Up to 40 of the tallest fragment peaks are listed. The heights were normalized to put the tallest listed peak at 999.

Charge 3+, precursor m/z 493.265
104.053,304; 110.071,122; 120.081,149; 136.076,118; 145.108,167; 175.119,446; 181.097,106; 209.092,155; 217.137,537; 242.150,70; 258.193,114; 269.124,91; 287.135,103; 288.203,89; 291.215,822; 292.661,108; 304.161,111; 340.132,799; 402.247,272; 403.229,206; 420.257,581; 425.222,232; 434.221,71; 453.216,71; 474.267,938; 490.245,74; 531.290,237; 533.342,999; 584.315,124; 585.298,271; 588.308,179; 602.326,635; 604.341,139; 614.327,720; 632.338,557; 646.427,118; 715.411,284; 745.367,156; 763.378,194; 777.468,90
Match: (+144.10)-ITDGTMLQAVER
Estimated confidence: high
Mods: an iTRAQ 4-plex tag on the N-terminus | Molecular formula: C59[13C]3H108N17[15N]O21S | Explained intensity: 51% | Bonds covered: 9 of 11 | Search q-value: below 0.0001 | Protein: Coatomer subunit gamma-2 (Copg2, Q9QXK3) | Residues the ladder does not order: T2-D3, Q8-A9
Fragment annotation:
474.267  b3
614.327  b5-H2O
602.326  y5
632.338  b5
175.119  y1
104.053  M immonium
715.411  y6
585.298  y5-NH3
531.290  b4
403.229  y3
763.378  b6
145.108  cleaved tag
745.367  b6-H2O
604.341  a5
584.315  y5-H2O
258.193  b1
304.161  y2
292.661  y5-H2O 2+
287.135  y2-NH3
242.150  int LQ

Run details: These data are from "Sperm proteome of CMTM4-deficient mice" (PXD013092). Source species: Mus musculus. Recorded for this sample: material: sperm; itraq mix: Cmtm4 knockout and wild type. The protease used was trypsin. Which instrument? Q Exactive.